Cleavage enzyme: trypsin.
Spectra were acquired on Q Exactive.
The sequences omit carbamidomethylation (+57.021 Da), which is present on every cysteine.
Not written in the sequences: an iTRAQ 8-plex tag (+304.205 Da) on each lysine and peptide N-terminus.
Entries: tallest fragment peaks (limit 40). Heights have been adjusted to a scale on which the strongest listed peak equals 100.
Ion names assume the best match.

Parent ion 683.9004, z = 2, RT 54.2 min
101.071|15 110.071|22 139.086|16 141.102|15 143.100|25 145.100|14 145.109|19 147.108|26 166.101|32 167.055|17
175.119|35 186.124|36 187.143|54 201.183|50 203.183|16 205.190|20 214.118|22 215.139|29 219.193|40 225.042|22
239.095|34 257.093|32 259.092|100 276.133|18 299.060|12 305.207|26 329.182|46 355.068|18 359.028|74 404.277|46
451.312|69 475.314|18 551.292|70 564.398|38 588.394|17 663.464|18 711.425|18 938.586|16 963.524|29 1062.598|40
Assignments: 175.119 (y_1 +R), 551.292 (y_5), 963.524 (y_9), 404.277 (b_1 +V), 475.314 (b_2 +A), 588.394 (b_3 +L)
Best match: VALLDFGATR
ID confidence: confident
Next best: none
Modified residues: only the fixed ones; Chemical formula: C55[13C]7H103N16[15N]O17; Theoretical neutral mass: 1365.7923 Da; Error: -4.4 ppm; Matched intensity: 17%; Bond coverage: 5 of 9; Order not fixed by the main ion series: L4-D5, F6-T9